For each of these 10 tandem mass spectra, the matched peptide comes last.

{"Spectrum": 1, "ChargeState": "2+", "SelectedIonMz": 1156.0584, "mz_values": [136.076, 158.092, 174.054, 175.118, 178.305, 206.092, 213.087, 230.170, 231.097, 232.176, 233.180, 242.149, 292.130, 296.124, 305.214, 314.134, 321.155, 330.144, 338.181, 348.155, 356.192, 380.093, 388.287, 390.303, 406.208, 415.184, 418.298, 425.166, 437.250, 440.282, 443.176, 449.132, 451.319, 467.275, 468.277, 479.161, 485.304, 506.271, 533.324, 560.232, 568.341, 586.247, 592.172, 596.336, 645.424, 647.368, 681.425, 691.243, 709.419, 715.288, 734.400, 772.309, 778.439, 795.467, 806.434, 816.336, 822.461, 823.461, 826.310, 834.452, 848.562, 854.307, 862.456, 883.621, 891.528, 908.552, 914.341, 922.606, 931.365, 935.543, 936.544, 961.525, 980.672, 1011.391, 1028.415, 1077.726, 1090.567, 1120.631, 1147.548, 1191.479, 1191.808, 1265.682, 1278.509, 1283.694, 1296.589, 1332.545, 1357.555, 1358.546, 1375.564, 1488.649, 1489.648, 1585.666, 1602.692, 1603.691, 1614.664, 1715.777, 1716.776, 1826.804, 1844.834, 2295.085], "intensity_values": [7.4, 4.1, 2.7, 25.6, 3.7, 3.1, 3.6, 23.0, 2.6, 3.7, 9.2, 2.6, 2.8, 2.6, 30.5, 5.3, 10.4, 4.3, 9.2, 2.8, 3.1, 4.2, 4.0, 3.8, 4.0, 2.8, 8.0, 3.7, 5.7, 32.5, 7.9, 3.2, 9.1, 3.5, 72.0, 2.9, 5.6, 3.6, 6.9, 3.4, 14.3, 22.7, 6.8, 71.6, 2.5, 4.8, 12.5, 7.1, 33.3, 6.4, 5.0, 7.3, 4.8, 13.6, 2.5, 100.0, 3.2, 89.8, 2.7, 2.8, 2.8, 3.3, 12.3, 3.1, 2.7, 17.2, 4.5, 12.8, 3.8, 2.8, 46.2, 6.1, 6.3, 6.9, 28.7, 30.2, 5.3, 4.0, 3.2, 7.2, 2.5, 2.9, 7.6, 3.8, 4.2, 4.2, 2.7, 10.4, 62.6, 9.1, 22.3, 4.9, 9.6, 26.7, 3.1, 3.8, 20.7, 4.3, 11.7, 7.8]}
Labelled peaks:
* 816.336 = y6+
* 823.461 = b4+
* 468.277 = b1+
* 596.336 = b2+
* 1375.564 = y11+
* 936.544 = b5+
* 709.419 = b3+
* 440.282 = a1+
* 305.214 = intact tag
* 1028.415 = y8+
* 175.118 = y1+
* 586.247 = y4+
* 908.552 = a5+
* 568.341 = a2+
* 795.467 = a4+
* 681.425 = a3+
* 321.155 = y2-NH3+
* 1358.546 = y11-NH3+
* 1602.692 = y13+
* 338.181 = y2+
* 1488.649 = y12+
* 443.176 = internal-PDTE
* 1278.509 = y10+
* 136.076 = Y immonium
* 1191.479 = y9+
* 691.243 = internal-PDTEC[+45.9877]V
* 1011.391 = y8-NH3+
* 592.172 = internal-PDTEC[+45.9877]
* 715.288 = y5+
* 437.250 = y3+
* 314.134 = internal-PDT
* 1585.666 = y13-NH3+
* 914.341 = y7-NH3+
* 1826.804 = y15-NH3+
* 330.144 = internal-PSY-H2O
* 380.093 = internal-TEC[+45.9877]
* 158.092 = y1-NH3+
* 1120.631 = b7+
* 1283.694 = b8+
* 931.365 = y7+
* 1715.777 = y14+
* 213.087 = internal-PD
* 560.232 = internal-PSYPD
* 1147.548 = prec-NH3++
* 356.192 = internal-QLN
* 1265.682 = b8-H2O+
* 479.161 = internal-TEC[+45.9877]V
* 348.155 = internal-PSY
* 1357.555 = y11-H2O+
* 231.097 = internal-TE
* 296.124 = internal-PDT-H2O
* 242.149 = internal-QL
* 806.434 = b4-NH3+
Possible identities:
- [+304.2071]-YQLNLPSYPDTEC[+45.9877]VYR: fairly confident, 90%
Taxon: Mus musculus

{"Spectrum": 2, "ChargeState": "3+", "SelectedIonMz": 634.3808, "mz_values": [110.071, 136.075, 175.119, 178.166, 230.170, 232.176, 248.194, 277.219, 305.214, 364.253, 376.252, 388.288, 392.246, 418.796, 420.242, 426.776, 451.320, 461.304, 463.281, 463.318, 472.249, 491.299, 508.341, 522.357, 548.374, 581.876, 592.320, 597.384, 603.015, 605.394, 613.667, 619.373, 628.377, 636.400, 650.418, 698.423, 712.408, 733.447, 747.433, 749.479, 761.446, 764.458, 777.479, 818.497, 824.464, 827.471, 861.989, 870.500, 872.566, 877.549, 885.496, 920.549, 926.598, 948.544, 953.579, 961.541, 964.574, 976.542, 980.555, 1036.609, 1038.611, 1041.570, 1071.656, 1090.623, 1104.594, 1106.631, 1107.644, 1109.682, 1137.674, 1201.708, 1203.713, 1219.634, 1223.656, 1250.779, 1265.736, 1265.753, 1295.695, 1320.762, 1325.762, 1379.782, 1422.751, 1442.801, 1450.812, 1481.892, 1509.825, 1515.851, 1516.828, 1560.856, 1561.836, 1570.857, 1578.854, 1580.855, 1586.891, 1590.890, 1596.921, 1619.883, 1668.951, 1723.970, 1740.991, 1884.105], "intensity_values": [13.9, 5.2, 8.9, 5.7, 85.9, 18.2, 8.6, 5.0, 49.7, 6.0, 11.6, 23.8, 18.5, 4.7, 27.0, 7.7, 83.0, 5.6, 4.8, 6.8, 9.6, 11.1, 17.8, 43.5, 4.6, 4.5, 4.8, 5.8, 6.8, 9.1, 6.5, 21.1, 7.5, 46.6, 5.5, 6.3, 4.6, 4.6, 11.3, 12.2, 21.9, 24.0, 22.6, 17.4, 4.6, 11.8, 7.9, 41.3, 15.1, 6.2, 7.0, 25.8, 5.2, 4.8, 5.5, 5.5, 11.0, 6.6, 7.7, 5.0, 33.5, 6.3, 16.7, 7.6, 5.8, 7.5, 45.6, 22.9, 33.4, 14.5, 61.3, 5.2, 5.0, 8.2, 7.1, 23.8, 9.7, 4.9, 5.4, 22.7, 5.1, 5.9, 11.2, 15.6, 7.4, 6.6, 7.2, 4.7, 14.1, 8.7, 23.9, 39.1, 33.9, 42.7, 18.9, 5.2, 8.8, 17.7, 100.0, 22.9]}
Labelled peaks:
* 451.320 = y1+
* 305.214 = intact tag
* 636.400 = y3+
* 522.357 = y2+
* 1038.611 = b4+
* 1137.674 = b5+
* 420.242 = b1+
* 920.549 = y6+
* 764.458 = y4+
* 1109.682 = a5+
* 1379.782 = b7+
* 619.373 = y3-NH3+
* 392.246 = a1+
* 1481.892 = y8+
* 747.433 = y4-NH3+
* 1450.812 = b8+
* 491.299 = b3++
* 426.776 = b2++
* 628.377 = prec-H2O+++
* 1265.736 = b6+
Possible identities:
- [TMTpro]-DK[TMTpro]EGVQNAK[TMTpro]: confident, 99%
Taxon: Mus musculus

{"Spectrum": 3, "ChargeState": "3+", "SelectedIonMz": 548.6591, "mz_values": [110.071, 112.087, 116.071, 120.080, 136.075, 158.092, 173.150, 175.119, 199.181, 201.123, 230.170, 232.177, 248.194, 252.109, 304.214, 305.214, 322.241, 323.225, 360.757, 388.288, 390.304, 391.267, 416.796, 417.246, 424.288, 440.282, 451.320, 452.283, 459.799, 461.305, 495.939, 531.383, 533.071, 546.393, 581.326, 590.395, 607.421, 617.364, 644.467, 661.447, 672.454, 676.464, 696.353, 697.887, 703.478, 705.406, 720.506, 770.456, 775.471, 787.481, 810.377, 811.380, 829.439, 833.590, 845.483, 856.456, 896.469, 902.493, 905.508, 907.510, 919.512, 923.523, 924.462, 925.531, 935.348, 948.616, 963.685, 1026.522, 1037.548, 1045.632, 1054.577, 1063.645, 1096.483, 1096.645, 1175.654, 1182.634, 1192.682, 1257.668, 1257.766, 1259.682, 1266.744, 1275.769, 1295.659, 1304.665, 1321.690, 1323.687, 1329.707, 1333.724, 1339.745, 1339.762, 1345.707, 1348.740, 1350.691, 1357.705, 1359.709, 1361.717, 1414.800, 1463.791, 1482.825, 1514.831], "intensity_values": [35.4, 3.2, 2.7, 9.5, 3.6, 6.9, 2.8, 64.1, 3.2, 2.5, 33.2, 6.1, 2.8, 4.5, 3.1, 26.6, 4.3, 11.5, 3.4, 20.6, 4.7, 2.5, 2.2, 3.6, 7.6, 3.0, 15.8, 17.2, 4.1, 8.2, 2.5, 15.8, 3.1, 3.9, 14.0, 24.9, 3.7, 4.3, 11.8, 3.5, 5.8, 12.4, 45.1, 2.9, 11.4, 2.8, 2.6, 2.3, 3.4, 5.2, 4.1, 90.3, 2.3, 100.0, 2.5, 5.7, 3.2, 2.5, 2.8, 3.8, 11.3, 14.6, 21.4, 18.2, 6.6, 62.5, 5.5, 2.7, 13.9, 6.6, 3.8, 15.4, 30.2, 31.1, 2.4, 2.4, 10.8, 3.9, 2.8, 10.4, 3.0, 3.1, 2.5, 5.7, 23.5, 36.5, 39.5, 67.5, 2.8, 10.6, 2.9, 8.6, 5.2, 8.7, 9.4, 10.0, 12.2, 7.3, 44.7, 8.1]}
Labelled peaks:
* 833.590 = y4+
* 811.380 = b4+
* 175.119 = y1+
* 948.616 = y5+
* 696.353 = b3+
* 305.214 = intact tag
* 590.395 = y2-NH3+
* 924.462 = b5+
* 452.283 = b1+
* 1063.645 = y6+
* 581.326 = b2+
* 1037.548 = b6+
* 703.478 = y3-NH3+
* 1192.682 = y7+
* 120.080 = F immonium
* 424.288 = a1+
* 158.092 = y1-NH3+
* 1045.632 = y6-H2O+
* 546.393 = internal-IK[TMTpro]
* 607.421 = y2+
* 360.757 = y3++
* 896.469 = a5+
* 112.087 = R-NH3 immonium
* 304.214 = y2++
* 720.506 = y3+
* 1175.654 = y7-NH3+
Possible identities:
- [TMTpro]-FEDDLIK[TMTpro]R: confident, 99%
Taxon: Mus musculus

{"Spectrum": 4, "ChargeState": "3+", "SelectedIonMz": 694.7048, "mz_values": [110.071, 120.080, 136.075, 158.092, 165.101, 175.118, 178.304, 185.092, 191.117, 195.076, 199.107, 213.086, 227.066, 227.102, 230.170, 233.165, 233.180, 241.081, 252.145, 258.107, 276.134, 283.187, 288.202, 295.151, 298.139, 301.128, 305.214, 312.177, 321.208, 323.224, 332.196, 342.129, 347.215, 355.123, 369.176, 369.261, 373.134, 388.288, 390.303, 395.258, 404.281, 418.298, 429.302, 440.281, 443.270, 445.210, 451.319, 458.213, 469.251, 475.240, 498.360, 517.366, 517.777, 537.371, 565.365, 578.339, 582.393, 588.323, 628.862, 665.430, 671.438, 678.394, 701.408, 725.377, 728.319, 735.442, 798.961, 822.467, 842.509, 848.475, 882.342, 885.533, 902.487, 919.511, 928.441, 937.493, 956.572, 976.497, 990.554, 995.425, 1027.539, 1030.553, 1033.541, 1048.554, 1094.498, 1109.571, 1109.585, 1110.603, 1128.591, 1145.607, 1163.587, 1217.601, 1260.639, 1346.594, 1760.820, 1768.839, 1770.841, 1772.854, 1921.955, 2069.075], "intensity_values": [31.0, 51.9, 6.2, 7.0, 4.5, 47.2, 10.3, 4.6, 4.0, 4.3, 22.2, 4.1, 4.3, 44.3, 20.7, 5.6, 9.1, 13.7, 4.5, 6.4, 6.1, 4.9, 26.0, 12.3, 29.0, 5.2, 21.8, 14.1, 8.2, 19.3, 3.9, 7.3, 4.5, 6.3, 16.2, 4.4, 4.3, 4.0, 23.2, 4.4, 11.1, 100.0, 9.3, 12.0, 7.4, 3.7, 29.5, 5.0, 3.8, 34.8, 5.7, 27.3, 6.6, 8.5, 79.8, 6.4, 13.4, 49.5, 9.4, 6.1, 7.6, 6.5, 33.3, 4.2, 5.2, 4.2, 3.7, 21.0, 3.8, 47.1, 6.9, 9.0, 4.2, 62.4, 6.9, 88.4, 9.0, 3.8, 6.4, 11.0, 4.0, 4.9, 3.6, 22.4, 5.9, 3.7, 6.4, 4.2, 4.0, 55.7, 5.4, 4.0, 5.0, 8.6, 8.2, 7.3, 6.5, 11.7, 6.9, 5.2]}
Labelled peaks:
* 418.298 = b1+
* 937.493 = b5+
* 565.365 = b2+
* 919.511 = y7+
* 1145.607 = y9+
* 120.080 = F immonium
* 588.323 = y4+
* 175.118 = y1+
* 848.475 = y6+
* 227.102 = internal-PE
* 475.240 = y3+
* 701.408 = y5+
* 110.071 = H immonium
* 298.139 = internal-PEA
* 390.303 = a1+
* 1048.554 = y8+
* 199.107 = internal-PE-CO
* 305.214 = intact tag
* 822.467 = b4+
* 312.177 = y2+
* 295.151 = y2-NH3+
* 537.371 = a2+
* 342.129 = internal-EDP
* 158.092 = y1-NH3+
* 258.107 = internal-QE
* 355.123 = internal-QED-H2O
* 136.075 = Y immonium
* 665.430 = a3+
* 276.134 = internal-FQ
* 1163.587 = b7+
* 301.128 = internal-YH
* 1260.639 = y10+
* 458.213 = y3-NH3+
* 1030.553 = y8-H2O+
* 185.092 = internal-DP-CO
* 373.134 = internal-QED
* 902.487 = y7-NH3+
* 213.086 = internal-DP
* 1217.601 = b8-NH3+
* 332.196 = internal-AFL
* 445.210 = internal-PEAF
Possible identities:
- [TMTpro]-LFQEDPEAFLLYHR: confident, 99%
Taxon: Mus musculus

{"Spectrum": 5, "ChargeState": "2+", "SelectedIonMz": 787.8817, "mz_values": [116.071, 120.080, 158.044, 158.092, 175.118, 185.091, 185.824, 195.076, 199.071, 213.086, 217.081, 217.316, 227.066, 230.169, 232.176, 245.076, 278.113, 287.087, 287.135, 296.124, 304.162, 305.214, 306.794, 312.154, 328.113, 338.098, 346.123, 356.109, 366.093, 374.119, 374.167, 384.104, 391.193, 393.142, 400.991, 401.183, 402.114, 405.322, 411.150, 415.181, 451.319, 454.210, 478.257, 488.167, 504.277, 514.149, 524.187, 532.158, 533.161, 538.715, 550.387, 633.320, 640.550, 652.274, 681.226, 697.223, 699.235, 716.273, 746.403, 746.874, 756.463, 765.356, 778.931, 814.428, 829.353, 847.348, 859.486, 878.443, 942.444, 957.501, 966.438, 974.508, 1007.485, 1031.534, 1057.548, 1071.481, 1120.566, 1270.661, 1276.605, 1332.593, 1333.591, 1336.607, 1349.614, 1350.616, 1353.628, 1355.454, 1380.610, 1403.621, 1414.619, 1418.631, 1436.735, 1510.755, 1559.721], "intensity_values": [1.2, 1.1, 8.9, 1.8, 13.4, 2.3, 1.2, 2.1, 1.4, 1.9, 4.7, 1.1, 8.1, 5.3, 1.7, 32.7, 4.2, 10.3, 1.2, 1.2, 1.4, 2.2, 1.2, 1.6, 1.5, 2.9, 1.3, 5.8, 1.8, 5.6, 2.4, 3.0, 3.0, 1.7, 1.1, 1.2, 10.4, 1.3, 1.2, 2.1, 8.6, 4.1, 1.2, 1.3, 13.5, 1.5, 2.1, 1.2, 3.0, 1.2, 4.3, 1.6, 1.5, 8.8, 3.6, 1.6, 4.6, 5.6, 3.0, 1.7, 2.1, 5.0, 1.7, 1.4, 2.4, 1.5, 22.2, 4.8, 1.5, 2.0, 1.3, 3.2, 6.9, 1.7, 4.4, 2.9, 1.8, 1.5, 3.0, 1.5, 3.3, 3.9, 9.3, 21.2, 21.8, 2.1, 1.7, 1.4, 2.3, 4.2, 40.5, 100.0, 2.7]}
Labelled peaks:
* 859.486 = y7+
* 504.277 = y4+
* 175.118 = y1+
* 652.274 = b3-CH4SO+
* 1007.485 = b6-CH4SO+
* 716.273 = b3+
* 765.356 = b4-CH4SO+
* 878.443 = b5-CH4SO+
* 1057.548 = y9-CH4SO+
* 454.210 = b1+
* 974.508 = y8+
* 391.193 = y3+
* 746.403 = y6+
* 1071.481 = b6+
* 829.353 = b4+
* 374.167 = y3-NH3+
* 305.214 = intact tag
* 1120.566 = b7-CH4SO+
* 158.092 = y1-NH3+
* 633.320 = y5+
* 942.444 = b5+
* 304.162 = y2+
* 287.135 = y2-NH3+
Possible identities:
- [+304.2071]-C[+45.9877]M[+15.9949]DILELSER: fairly confident, 90%
Taxon: Mus musculus

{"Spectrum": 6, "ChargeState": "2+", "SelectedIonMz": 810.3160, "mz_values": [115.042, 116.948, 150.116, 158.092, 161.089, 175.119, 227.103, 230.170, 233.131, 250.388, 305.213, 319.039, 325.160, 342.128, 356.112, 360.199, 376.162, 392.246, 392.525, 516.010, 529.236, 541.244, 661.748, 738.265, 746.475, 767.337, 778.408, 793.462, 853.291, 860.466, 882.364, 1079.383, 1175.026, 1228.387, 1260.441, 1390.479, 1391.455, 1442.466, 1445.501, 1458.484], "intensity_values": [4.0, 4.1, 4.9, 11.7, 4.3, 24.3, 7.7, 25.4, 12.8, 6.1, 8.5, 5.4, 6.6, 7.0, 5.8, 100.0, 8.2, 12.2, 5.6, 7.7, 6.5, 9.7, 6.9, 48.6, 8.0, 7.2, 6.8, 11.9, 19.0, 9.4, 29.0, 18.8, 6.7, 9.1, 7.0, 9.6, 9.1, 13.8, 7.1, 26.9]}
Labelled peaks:
* 360.199 = y3+
* 738.265 = y6+
* 882.364 = b5+
* 175.119 = y1+
* 853.291 = y7+
* 1079.383 = y9+
* 392.246 = b1+
* 158.092 = y1-NH3+
* 541.244 = b2+
* 1228.387 = y10+
* 305.213 = intact tag
* 227.103 = internal-PE
* 767.337 = b4+
* 1445.501 = b10+
* 1260.441 = b8+
* 342.128 = internal-PED
Possible identities:
- [+304.2071]-SC[+45.9877]PEDC[+45.9877]NDQGR: fairly confident, 90%

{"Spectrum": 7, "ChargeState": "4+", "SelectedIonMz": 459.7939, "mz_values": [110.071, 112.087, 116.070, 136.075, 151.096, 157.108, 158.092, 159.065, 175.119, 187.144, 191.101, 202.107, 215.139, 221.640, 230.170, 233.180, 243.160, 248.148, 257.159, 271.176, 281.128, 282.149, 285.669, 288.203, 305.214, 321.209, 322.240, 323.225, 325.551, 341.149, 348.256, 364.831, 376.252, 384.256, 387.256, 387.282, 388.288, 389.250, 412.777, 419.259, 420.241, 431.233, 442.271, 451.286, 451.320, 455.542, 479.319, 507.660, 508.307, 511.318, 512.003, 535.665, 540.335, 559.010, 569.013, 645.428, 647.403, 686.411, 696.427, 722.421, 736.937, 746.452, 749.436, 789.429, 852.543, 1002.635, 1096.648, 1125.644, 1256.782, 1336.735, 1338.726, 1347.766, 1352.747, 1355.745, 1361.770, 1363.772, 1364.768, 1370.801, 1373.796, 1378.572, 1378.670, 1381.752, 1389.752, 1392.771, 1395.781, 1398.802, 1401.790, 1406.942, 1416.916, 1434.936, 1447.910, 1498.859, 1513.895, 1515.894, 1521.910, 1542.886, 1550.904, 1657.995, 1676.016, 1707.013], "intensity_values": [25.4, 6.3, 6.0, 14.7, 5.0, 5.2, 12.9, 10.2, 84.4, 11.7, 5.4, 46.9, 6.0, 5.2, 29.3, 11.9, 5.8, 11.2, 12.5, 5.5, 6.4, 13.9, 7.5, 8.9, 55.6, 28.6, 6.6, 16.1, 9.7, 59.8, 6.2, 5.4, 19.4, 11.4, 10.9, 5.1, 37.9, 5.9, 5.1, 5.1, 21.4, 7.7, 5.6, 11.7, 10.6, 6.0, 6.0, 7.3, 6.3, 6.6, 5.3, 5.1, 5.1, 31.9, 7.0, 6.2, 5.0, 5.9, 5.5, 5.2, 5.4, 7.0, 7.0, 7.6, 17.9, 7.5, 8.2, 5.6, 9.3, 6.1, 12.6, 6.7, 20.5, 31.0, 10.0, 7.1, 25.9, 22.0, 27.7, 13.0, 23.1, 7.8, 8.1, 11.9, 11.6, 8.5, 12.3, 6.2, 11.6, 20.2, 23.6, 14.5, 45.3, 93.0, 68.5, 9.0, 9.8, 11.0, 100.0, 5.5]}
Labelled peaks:
* 175.119 = y1+
* 305.214 = intact tag
* 1447.910 = b4+
* 420.241 = b1+
* 852.543 = b2+
* 136.075 = Y immonium
* 158.092 = y1-NH3+
* 1416.916 = y6+
* 288.203 = y2+
* 112.087 = R-NH3 immonium
* 508.307 = b3++
* 455.542 = prec-NH3++++
* 389.250 = y3+
* 271.176 = y2-NH3+
* 157.108 = y1-H2O+
Possible identities:
- [TMTpro]-DK[TMTpro]YK[TMTpro]TLR: fairly confident, 90%

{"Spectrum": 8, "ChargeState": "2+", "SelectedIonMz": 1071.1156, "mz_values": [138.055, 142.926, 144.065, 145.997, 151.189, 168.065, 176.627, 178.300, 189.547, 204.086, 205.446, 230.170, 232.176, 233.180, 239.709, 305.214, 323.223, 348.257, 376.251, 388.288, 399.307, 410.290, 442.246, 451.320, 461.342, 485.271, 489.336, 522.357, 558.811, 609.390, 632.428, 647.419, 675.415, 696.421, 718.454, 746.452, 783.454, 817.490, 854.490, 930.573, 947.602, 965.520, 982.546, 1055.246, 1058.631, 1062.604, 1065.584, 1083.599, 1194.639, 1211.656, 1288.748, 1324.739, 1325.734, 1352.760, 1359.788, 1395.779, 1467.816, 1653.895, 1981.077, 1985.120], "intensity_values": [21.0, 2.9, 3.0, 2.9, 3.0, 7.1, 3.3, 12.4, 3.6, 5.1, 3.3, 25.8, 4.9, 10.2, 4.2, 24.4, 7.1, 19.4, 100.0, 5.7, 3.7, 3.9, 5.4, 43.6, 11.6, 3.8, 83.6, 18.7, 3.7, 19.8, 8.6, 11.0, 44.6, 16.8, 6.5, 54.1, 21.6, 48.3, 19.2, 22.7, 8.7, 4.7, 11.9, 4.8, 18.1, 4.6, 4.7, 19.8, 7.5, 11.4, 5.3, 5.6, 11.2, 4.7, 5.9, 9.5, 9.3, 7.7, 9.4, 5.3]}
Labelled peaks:
* 376.251 = b1+
* 489.336 = b2+
* 746.452 = b4+
* 817.490 = b5+
* 675.415 = b3+
* 451.320 = y1+
* 305.214 = intact tag
* 930.573 = b6+
* 783.454 = y5+
* 609.390 = y3+
* 1083.599 = y8+
* 348.257 = a1+
* 854.490 = y6+
* 522.357 = y2+
* 1058.631 = b7+
* 696.421 = y4+
* 982.546 = y7+
* 461.342 = a2+
* 1211.656 = y9+
* 647.419 = a3+
* 1395.779 = y11+
* 1194.639 = y9-NH3+
* 718.454 = a4+
* 1324.739 = y10+
* 442.246 = internal-IWAA
* 1065.584 = y8-H2O+
* 965.520 = y7-NH3+
* 1062.604 = prec-NH3++
Possible identities:
- [TMTpro]-AIWAALQTQASSSAK[TMTpro]: confident, 99%
Taxon: Mus musculus

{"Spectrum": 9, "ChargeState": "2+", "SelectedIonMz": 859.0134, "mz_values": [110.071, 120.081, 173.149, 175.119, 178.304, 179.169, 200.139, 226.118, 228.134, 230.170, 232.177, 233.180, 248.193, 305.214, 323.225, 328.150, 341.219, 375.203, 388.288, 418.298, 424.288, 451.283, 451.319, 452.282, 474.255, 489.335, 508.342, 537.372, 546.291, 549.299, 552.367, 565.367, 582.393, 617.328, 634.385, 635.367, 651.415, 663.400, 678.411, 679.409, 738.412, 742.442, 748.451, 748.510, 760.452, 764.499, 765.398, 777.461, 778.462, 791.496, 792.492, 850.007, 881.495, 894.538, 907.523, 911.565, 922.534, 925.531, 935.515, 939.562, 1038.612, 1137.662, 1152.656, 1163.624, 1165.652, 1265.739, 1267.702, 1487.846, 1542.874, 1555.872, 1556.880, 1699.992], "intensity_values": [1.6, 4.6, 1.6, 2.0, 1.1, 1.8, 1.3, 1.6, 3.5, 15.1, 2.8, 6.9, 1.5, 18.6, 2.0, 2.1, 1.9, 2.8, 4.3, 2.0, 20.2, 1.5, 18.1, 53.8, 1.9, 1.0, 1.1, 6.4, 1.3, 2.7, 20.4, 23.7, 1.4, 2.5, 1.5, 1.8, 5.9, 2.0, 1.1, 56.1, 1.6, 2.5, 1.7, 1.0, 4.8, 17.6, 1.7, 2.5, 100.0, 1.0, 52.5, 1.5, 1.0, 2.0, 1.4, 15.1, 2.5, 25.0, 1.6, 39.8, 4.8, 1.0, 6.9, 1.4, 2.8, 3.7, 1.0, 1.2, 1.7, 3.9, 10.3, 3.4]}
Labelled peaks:
* 778.462 = y4+
* 679.409 = b3+
* 452.282 = b1+
* 792.492 = b4+
* 939.562 = b5+
* 925.531 = y5+
* 565.367 = b2+
* 552.367 = y2+
* 424.288 = a1+
* 305.214 = intact tag
* 451.319 = y1+
* 764.499 = a4+
* 911.565 = a5+
* 1152.656 = y7+
* 537.372 = a2+
* 651.415 = a3+
* 1038.612 = y6+
* 760.452 = y4-H2O+
* 120.081 = F immonium
* 1265.739 = y8+
* 228.134 = internal-IN
* 375.203 = internal-NLF
* 1165.652 = b7+
* 922.534 = b5-NH3+
* 328.150 = internal-PET
* 663.400 = y3-H2O+
* 341.219 = internal-INL
* 850.007 = prec-H2O++
* 907.523 = y5-H2O+
* 200.139 = internal-IN-CO
* 1137.662 = a7+
Possible identities:
- [TMTpro]-FINLFPETK[TMTpro]: confident, 99%
Taxon: Mus musculus

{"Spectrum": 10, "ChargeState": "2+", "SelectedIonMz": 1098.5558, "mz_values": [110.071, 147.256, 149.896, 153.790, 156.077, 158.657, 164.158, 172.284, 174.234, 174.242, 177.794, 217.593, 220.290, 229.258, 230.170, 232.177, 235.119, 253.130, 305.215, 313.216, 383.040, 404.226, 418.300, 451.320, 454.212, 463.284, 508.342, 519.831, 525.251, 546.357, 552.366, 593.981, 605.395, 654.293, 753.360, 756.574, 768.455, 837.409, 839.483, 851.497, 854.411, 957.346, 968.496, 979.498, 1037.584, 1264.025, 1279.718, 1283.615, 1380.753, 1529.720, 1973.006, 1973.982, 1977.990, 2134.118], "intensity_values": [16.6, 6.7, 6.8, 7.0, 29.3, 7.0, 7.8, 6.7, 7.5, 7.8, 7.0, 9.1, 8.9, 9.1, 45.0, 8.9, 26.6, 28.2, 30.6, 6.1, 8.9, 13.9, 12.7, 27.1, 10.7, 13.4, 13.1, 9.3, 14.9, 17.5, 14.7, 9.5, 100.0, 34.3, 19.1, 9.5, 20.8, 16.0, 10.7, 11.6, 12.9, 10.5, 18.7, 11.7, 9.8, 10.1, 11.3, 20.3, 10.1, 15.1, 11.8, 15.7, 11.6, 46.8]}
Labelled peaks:
* 605.395 = y3+
* 654.293 = b3+
* 305.215 = intact tag
* 451.320 = y1+
* 768.455 = y4+
* 753.360 = b4+
* 525.251 = b2+
* 508.342 = y2+
* 854.411 = b5+
* 851.497 = y5-CH4SO+
* 454.212 = b1+
Possible identities:
- [+304.2071]-C[+45.9877]AEVTLEGQM[+15.9949]YPGK[+304.2071]: fairly confident, 90%
Taxon: Mus musculus

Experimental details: Origin (species): Mus musculus. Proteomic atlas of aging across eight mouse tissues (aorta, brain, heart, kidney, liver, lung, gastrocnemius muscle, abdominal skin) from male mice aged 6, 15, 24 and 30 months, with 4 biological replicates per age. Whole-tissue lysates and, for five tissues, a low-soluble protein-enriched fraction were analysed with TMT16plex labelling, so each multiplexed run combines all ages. The enzyme used for digestion was trypsin. Measurements were performed with Orbitrap Fusion Lumos as the instrument.